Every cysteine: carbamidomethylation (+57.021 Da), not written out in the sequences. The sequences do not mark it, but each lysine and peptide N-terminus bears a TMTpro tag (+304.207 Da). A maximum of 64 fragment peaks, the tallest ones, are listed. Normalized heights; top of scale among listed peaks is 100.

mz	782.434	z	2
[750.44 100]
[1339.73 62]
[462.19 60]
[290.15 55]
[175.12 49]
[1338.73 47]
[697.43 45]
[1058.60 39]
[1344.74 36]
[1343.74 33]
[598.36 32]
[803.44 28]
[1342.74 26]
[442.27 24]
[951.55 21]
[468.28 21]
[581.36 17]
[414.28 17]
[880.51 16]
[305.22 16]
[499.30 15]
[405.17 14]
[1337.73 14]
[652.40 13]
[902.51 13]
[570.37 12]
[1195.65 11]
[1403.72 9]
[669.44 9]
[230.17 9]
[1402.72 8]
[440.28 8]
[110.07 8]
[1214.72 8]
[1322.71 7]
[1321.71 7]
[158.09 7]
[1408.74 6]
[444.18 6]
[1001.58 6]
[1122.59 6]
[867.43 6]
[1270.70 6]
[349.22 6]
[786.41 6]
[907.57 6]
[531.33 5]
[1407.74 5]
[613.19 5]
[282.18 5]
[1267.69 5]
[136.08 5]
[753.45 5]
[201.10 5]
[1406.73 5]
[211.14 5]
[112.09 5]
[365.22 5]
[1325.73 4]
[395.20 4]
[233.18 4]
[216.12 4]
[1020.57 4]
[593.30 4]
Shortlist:
  HGVVPLATYM(+15.99)R (99%)
Molecular formula: C64[13C]7H115N17[15N]2O18S | Calculated mass: 1562.8564 Da | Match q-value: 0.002 | Organism: Homo sapiens | Precursor neutral mass: 1562.853 Da | Residues whose order the peaks leave open: P5-L6, A7-M10
Labelled peaks: 110.07 imm H, 112.09 imm R-NH3, 136.08 imm Y, 158.09 y1-NH3, 175.12 y1, 282.18 int PLA, 305.22 tag ion, 414.28 a1, 442.27 b1, 499.30 b2, 531.33 b8-H2O^2, 570.37 a3, 593.30 y5-CH4SO, 598.36 b3, 669.44 a4, 697.43 b4, 750.44 precursor-CH4SO^2, 803.44 y7-CH4SO, 867.43 y7, 902.51 y8-CH4SO, 907.57 b6, 1001.58 y9-CH4SO, 1058.60 y10-CH4SO, 1122.59 y10

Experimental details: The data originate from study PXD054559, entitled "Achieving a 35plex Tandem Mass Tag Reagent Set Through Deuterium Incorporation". The biological material was derived from Homo sapiens. Conditions of this sample: material: cells. Proteins were digested with trypsin. The technique used to fragment the peptides was HCD.